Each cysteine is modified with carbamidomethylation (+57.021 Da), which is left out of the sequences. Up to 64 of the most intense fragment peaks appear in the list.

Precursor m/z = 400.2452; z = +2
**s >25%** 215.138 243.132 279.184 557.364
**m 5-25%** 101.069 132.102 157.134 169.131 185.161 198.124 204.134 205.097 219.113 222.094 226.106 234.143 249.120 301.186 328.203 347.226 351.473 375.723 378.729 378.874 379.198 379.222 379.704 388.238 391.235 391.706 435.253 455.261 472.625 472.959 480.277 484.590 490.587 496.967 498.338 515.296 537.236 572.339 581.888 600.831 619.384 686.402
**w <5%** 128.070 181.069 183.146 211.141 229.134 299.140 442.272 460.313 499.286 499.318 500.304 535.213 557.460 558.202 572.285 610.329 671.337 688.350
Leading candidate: LEPIISK
Probability: 0.90
Error: -11.6 ppm | Share of listed intensity explained: 47% | Bonds covered: 5 of 6 | Protein: Aldehyde oxidase (AOX1, Q06278) | Protein's organism: Homo sapiens
Ions assigned: 183.146 internal PI-CO, 211.141 internal PI, 215.138 a2, 234.143 y2, 243.132 b2, 279.184 y5 2+, 347.226 y3, 435.253 b4-H2O, 460.313 y4, 557.364 y5, 686.402 y6

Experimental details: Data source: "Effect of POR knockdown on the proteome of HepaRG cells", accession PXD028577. The sample was taken from Homo sapiens. Recorded for this sample: strain: HepaRG; material: differentiated HepaRG cells. Enzymatic digestion was performed using trypsin. Instrument for these spectra: 6550 iFunnel Q-TOF LC/MS.